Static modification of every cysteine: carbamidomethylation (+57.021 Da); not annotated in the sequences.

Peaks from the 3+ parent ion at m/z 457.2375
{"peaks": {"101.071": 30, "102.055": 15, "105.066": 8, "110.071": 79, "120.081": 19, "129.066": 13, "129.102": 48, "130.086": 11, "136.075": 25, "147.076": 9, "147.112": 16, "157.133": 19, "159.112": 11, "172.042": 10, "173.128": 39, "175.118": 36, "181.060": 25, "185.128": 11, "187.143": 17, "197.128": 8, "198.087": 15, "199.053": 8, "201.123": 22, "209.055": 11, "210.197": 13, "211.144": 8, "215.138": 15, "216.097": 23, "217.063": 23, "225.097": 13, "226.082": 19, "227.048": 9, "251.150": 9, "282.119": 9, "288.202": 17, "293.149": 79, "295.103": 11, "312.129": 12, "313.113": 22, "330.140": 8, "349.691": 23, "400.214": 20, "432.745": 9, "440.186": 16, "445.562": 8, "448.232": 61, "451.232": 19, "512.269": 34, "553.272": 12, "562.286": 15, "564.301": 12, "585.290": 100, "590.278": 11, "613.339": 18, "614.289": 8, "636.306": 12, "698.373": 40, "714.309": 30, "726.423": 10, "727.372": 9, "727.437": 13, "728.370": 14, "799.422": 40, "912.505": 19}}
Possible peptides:
1) QNSQLTLHCLR: 99%
Modified residues: only the fixed ones | Theoretical neutral mass: 1368.6932 Da | Backbone bonds with an ion: 9 of 10 | Protein: Cholinesterase 1-like (LOC116287350, A0A6P8HBL6) | Residues: 284-294
Fragment assignments:
175.118  y1
288.202  y2
448.232  y3
585.290  y4
293.149  y4 2+
698.373  y5
349.691  y5 2+
799.422  y6
400.214  y6 2+
912.505  y7
564.301  y9 2+
330.140  b3
512.269  y8-NH3 2+
225.097  b2-H2O
226.082  b2-NH3
312.129  b3-H2O
313.113  b3-NH3
440.186  b4-H2O
553.272  b5-H2O
101.071  a1
451.232  precursor-H2O 3+
187.143  int(LT-CO)
197.128  int(LT-H2O)
198.087  int(SQ-H2O)
215.138  int(LT)
216.097  int(SQ)
251.150  int(LH)
110.071  H immonium

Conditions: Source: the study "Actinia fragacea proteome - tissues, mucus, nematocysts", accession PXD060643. The sample comes from Actinia fragacea. Recorded for this sample: extract: SDT buffer protein extract, trypsin digest. Proteins were cut into peptides with trypsin. The experiment used Q Exactive HF as its mass spectrometer.